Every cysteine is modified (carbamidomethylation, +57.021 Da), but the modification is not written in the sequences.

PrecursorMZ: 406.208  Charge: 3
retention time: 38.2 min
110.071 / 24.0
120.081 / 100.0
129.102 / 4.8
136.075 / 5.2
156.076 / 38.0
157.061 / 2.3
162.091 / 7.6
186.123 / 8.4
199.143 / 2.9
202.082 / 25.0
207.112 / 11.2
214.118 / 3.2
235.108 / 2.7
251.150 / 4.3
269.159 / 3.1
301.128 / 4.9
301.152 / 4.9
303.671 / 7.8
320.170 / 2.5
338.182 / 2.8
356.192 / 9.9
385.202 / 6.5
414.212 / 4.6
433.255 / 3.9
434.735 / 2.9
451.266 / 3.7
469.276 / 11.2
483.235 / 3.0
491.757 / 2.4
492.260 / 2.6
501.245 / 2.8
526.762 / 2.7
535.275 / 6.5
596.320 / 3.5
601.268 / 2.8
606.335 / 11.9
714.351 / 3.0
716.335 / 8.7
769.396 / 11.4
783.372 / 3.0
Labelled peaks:
m/z 156.076: y_1 +H
m/z 269.159: y_2 +I
m/z 356.192: y_3 +S
m/z 469.276: y_4 +L
m/z 606.335: y_5 +H
m/z 303.671: y_5²⁺
m/z 769.396: y_6 +Y
m/z 385.202: y_6²⁺
m/z 434.735: y_7²⁺ +V
m/z 491.757: y_8²⁺ +N
m/z 535.275: y_9²⁺ +S
m/z 235.108: b_2 +FS
m/z 251.150: y_2-H2O
m/z 338.182: y_3-H2O
m/z 451.266: y_4-H2O
m/z 526.762: y_9-NH3²⁺
m/z 207.112: a_2
m/z 186.123: internal-NV-CO
m/z 202.082: internal-SN
m/z 214.118: internal-NV
m/z 301.128: internal-YH
m/z 301.152: internal-SNV
m/z 414.212: internal-YHL
m/z 501.245: internal-YHLS
m/z 110.071: immonium H
m/z 120.081: immonium F
m/z 136.075: immonium Y
m/z 492.260: y_8²⁺ M+1
Likeliest peptide: FSNVYHLSIH
Match confidence: 99%
Share of listed intensity explained: 87%
From protein: PITH domain-containing protein 1 (PITHD1, Q9GZP4)
Protein's organism: Homo sapiens
Neutral mass: 1215.602 Da
Residues whose order the peaks leave open: none

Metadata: Sample organism: Homo sapiens. Fragment ions were generated by HCD.